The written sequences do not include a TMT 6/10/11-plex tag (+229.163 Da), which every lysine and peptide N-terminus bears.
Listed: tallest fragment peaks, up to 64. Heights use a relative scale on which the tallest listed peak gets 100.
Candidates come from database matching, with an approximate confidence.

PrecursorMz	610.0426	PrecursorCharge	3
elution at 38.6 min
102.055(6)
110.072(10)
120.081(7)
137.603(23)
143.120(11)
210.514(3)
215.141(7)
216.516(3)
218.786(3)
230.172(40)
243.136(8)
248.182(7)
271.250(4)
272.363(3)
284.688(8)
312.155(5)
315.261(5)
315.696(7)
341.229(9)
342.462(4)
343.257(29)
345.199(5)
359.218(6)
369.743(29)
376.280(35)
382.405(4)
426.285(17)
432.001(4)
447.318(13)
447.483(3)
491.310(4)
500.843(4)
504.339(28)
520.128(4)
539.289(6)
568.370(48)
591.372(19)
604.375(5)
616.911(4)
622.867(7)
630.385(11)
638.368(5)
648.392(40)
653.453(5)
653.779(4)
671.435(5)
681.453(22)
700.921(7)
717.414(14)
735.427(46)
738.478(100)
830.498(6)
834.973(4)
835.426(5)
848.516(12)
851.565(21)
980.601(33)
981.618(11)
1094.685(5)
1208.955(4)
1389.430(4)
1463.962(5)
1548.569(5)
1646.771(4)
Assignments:
* 102.055 = E immonium
* 215.141 = int. IE-CO
* 230.172 = tag ion
* 243.136 = int. IE
* 315.261 = a1
* 315.696 = y5-H2O 2+
* 343.257 = b1
* 376.280 = y1
* 447.318 = y2
* 504.339 = y3
* 568.370 = b3
* 591.372 = y4
* 630.385 = y5-H2O
* 648.392 = y5
* 681.453 = b4
* 717.414 = y6-H2O
* 735.427 = y6
* 738.478 = b5
* 830.498 = y7-H2O
* 848.516 = y7
* 851.565 = b6
* 980.601 = b7
Suggested sequence: LPQLGIELSGSGAK (99%)
Mods: only the fixed ones | Molecular formula: C76[13C]8H144N18[15N]2O24 | Calculated monoisotopic mass: 1827.0871 Da | Explained intensity: 66% | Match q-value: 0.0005 | Stretches of unproven order: P2-Q3

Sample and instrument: The proteins underwent trypsin digestion. Frag. method: HCD.